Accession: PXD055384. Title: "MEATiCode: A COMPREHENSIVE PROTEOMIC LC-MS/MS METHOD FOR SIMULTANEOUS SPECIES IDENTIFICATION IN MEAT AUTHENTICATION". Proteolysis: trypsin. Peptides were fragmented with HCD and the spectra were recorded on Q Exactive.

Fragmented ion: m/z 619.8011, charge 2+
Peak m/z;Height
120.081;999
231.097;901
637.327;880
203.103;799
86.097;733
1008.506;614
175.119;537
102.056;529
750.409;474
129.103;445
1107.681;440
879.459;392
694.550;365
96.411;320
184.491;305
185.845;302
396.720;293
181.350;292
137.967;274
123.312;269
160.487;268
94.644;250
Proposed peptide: TEEELSDLFR
Assignment confidence: 0.99
Theoretical neutral mass: 1237.5826 Da
Intensity explained: 64%
Bonds covered: 5 of 9
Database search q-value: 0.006
Measured neutral mass: 1237.588 Da
Residues whose order the peaks leave open: T1-E2, S6-F9
Peak identities: {"imm L/I": 86.10, "imm E": 102.06, "imm F": 120.08, "y1": 175.12, "a2": 203.10, "b2": 231.10, "y5": 637.33, "y6": 750.41, "y7": 879.46, "y8": 1008.51}